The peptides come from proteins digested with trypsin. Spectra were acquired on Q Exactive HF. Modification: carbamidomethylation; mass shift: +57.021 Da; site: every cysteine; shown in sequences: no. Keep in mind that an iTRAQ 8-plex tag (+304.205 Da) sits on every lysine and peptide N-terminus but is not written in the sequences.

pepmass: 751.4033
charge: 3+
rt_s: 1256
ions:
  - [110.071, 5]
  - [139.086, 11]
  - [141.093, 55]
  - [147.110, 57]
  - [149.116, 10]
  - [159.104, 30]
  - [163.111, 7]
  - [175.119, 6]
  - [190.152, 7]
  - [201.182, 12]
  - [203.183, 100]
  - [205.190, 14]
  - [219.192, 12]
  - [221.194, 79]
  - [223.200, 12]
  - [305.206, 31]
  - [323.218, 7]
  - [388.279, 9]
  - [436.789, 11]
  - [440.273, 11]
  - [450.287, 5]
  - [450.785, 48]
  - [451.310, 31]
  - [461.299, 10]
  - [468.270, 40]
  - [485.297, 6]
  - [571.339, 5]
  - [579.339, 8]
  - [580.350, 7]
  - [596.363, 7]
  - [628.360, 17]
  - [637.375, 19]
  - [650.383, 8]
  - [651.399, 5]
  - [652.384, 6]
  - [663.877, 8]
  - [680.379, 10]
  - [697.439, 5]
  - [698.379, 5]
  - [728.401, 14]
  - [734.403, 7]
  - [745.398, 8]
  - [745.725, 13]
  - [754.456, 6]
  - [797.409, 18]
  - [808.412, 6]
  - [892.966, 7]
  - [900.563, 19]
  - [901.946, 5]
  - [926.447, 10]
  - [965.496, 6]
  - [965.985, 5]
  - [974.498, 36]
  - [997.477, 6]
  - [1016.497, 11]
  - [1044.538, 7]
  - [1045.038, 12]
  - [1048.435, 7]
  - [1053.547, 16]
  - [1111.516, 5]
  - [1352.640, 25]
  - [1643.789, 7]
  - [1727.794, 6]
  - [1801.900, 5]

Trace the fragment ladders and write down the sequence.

The precursor, m/z 751.4033 with charge state 3+, has neutral mass 2251.188 Da.

Stepping through the y ions from the C-terminus, beginning from water plus a proton (19.018):
y1 451.310: +432.292 = K(+304.21)
y2 580.350: +129.040 = E
y3 637.375: +57.025 = G
y4 797.409: +160.034 = C(+57.02)
y5 926.447: +129.038 = E
y6 997.477: +71.030 = A
y7 1111.516: +114.039 = N
y? 1352.640: +241.124 = perhaps L/I + Q (order unknown)
Remaining mass between the last y ion and MH+: 899.56 = perhaps K(+304.21) + Y, after taking off the terminal +304.21 (order unknown)

Reading the b ions from the N-terminus, with a proton (1.007) as the start:
b1 468.270: +467.263 = Y with the terminal +304.21
b2 900.563: +432.293 = K(+304.21)
b? 1801.900: +901.337 = residues left unassigned
From the last b ion to the whole peptide (MH+ - H2O): 432.28 = K(+304.21)

Result: YK[241.124]NAECGEK, incomplete where a mass is shown.

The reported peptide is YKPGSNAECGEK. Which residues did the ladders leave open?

The gap of 241.124 is PGS, calculated 241.106.
The whole peptide comes to 2251.203 Da, against 2251.188 measured.

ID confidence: confident, 99%
Labelled peaks:
- 305.206: tag ion
- 440.273: a1
- 450.785: b2²⁺
- 451.310: y1
- 468.270: b1
- 571.339: b5²⁺
- 580.350: y2
- 628.360: b6²⁺
- 637.375: y3
- 663.877: b7²⁺
- 728.401: b8²⁺
- 745.398: precursor-H2O³⁺
- 745.725: precursor-NH3³⁺
- 797.409: y4
- 808.412: b9²⁺
- 892.966: y11²⁺
- 900.563: b2
- 926.447: y5
- 997.477: y6
- 1111.516: y7
- 1352.640: y10
- 1801.900: b11